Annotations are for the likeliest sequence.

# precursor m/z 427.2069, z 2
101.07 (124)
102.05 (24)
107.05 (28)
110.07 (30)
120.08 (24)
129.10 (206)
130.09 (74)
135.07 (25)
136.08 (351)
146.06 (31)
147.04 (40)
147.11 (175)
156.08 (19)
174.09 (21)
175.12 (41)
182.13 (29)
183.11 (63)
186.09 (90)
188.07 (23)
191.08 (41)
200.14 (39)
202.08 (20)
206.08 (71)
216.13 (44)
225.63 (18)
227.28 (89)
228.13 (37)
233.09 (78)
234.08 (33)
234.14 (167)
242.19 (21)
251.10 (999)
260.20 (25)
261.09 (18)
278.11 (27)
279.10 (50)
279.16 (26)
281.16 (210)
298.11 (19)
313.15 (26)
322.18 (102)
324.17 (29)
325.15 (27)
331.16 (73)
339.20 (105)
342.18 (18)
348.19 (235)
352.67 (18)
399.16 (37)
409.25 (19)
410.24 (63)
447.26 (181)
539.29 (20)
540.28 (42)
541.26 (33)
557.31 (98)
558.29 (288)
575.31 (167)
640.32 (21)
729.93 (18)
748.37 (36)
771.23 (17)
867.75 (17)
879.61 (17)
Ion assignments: 147.11 y1, 234.14 y2, 348.19 y3, 447.26 y4, 575.31 y5, 279.10 b2, 129.10 y1-H2O, 130.09 y1-NH3, 216.13 y2-H2O, 331.16 y3-NH3, 557.31 y5-H2O, 558.29 y5-NH3, 279.16 y5-H2O²⁺, 261.09 b2-H2O, 251.10 a2, 174.09 internal NS-CO, 200.14 internal QV-CO, 202.08 internal NS, 228.13 internal QV, 342.18 internal QVN, 101.07 immonium Q, 136.08 immonium Y
Proposed peptide: DYQVNSK, 0.95
PTMs: none
Molecular formula: C36H56N10O14
Mass error: +1.8 ppm
Intensity explained: 66%
Cleavages seen: 5 of 6
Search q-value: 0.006

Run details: Protein cleavage by trypsin. Precursors were fragmented using HCD.